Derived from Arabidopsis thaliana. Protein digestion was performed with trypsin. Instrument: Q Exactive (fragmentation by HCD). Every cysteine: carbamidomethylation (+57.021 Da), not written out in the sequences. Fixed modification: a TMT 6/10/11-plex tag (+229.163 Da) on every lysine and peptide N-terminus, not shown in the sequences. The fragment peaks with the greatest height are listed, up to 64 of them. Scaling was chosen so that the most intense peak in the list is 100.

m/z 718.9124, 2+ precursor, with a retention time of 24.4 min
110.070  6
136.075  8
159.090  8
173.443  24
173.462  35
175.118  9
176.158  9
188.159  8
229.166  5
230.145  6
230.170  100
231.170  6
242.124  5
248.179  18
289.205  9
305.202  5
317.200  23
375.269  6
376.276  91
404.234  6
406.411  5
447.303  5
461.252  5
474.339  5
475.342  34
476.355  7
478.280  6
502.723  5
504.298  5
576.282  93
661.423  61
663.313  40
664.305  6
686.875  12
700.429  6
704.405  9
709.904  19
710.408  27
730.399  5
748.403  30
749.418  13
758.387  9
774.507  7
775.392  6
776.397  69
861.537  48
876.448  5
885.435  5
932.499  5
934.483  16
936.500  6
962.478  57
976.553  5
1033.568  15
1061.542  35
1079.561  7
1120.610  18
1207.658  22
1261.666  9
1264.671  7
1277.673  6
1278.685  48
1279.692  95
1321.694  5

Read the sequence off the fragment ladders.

Neutral mass 1435.810 Da (precursor m/z 718.9124, 2+).

y series, read from the C-terminus, starting from water plus a proton (19.018):
y1 376.276: +357.258 = K(+229.16)
y2 475.342: +99.066 = V
y3 661.423: +186.081 = W
y4 774.507: +113.084 = L/I
y5 861.537: +87.030 = S
y6 976.553: +115.016 = D
y8 1120.610: +144.057 = a gap (could be G + S, in either order)
MH+ - last y ion: 316.21 = S with the terminal +229.16

b series, reading in from the N-terminus, initial value a proton (1.007):
b1 317.200: +316.193 = S with the terminal +229.16
b2 404.234: +87.034 = S
b3 461.252: +57.018 = G
b4 576.282: +115.030 = D
b5 663.313: +87.031 = S
b6 776.397: +113.084 = L/I
b7 962.478: +186.081 = W
b8 1061.542: +99.064 = V
MH+ less water exceeds the last b ion by 357.26, corresponding to K(+229.16)

Result: SSGDSIWVK, 1435.808 Da (calculated). These steps cannot tell L from I.

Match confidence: very strong
Ion assignments: 230.17 -> cleaved tag, 576.28 -> b4, 376.28 -> y1, 776.40 -> b6, 661.42 -> y3, 962.48 -> b7, 861.54 -> y5, 663.31 -> b5, 1061.54 -> b8, 475.34 -> y2, 748.40 -> a6, 710.41 -> prec-NH3 2+, 317.20 -> b1, 709.90 -> prec-H2O 2+, 1120.61 -> y8, 934.48 -> a7, 289.21 -> a1, 758.39 -> b6-H2O, 159.09 -> imm. W, 774.51 -> y4, 404.23 -> b2, 461.25 -> b3, 976.55 -> y6